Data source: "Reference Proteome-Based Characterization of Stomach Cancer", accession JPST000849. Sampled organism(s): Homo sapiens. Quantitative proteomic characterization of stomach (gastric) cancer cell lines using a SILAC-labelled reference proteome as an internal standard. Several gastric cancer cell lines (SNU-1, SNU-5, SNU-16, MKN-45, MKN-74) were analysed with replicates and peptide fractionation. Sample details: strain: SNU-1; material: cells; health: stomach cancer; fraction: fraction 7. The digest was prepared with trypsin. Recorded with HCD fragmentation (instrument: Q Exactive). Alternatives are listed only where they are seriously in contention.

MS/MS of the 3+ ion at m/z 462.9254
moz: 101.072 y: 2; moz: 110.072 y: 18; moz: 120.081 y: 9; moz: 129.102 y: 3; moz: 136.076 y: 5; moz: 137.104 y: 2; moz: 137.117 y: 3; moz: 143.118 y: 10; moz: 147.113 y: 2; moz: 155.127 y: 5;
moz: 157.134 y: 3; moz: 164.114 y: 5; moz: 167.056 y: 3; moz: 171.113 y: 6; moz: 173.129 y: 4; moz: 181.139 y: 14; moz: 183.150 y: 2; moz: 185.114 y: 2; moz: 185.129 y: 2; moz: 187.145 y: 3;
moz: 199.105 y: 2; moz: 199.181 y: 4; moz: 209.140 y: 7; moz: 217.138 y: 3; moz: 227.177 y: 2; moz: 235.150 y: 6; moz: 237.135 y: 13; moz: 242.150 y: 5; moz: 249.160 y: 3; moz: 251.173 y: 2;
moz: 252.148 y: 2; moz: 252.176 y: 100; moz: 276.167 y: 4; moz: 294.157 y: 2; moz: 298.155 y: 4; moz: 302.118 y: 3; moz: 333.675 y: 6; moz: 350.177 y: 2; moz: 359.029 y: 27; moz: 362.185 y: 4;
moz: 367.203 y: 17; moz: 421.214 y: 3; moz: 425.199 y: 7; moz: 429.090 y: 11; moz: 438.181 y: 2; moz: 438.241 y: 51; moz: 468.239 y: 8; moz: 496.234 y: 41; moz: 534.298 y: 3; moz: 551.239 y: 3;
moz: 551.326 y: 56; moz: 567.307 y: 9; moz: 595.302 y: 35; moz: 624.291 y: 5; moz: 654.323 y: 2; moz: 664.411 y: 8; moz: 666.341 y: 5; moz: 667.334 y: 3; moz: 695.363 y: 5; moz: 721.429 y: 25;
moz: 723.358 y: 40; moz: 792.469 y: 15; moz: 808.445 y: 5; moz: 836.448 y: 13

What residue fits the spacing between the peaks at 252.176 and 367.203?
The gap amounts to 115.027; the matching residue is aspartate (D) at residue mass 115.027.

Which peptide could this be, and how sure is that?
HVGMAVAGLLADAR[Label:13C(6)]
Conf.: 99%

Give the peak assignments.
110.072 -> imm. H; 143.118 -> internal-AV-CO; 157.134 -> internal-LA-CO; 164.114 -> y1-NH3; 171.113 -> internal-AV; 181.139 -> y1; 185.129 -> internal-LA; 199.181 -> internal-LL-CO; 209.140 -> a2; 227.177 -> internal-LL; 235.150 -> y2-NH3; 237.135 -> b2; 242.150 -> internal-AVA; 252.176 -> y2; 276.167 -> y5^2+; 294.157 -> b3; 298.155 -> b6^2+; 333.675 -> b7^2+; 350.177 -> y3-NH3; 362.185 -> b8^2+; 367.203 -> y3; 421.214 -> y4-NH3; 425.199 -> b4; 438.241 -> y4; 468.239 -> a5; 496.234 -> b5; 534.298 -> y5-NH3; 551.326 -> y5; 567.307 -> y12-NH3^2+; 595.302 -> b6; 664.411 -> y6; 666.341 -> b7; 695.363 -> a8; 721.429 -> y7; 723.358 -> b8; 792.469 -> y8; 836.448 -> b9